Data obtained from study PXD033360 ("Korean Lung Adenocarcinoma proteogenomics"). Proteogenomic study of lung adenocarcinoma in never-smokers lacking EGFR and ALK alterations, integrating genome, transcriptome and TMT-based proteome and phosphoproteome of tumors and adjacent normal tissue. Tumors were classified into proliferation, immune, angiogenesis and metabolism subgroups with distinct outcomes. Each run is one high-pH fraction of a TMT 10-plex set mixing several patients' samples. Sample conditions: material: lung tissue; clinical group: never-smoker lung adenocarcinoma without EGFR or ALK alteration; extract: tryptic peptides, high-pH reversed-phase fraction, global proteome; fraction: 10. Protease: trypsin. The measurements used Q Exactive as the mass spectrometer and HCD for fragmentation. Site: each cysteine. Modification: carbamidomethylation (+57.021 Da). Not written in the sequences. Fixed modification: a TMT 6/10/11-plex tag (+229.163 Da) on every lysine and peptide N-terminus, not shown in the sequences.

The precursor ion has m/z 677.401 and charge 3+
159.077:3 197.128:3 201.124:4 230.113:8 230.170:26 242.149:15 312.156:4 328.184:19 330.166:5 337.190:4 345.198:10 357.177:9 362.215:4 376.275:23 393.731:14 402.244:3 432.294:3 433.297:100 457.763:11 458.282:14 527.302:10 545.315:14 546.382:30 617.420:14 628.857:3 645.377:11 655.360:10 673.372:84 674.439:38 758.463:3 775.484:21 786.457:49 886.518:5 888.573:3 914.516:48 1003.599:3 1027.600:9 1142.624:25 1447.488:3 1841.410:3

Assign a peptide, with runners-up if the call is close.
DISQLQIDLTGALGK 99%

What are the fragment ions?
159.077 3 int. TG
197.128 3 unknown
201.124 4 int. IS
230.113 8 int. TGA
230.170 26 cleaved tag
242.149 15 int. QL
312.156 4 int. DLT-H2O
328.184 19 unknown
330.166 5 int. DLT
337.190 4 unknown
345.198 10 b1
357.177 9 int. QID
362.215 4 unknown
376.275 23 y1
393.731 14 unknown
402.244 3 unknown
432.294 3 unknown
433.297 100 y2
457.763 11 unknown
458.282 14 b2
527.302 10 b3-H2O
545.315 14 b3
546.382 30 y3
617.420 14 y4
628.857 3 unknown
645.377 11 a4
655.360 10 b4-H2O
673.372 84 b4
674.439 38 y5
758.463 3 y6-NH3
775.484 21 y6
786.457 49 b5
886.518 5 a6
888.573 3 y7
914.516 48 b6
1003.599 3 y8
1027.600 9 b7
1142.624 25 b8
1447.488 3 unknown
1841.410 3 unknown

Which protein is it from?
Tetratricopeptide repeat protein 27 (TTC27, Q6P3X3), residues 259 to 273.

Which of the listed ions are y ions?
y1, y2, y3, y4, y5, y6, y7 and y8.

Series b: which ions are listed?
b1, b2, b3, b4, b5, b6, b7 and b8.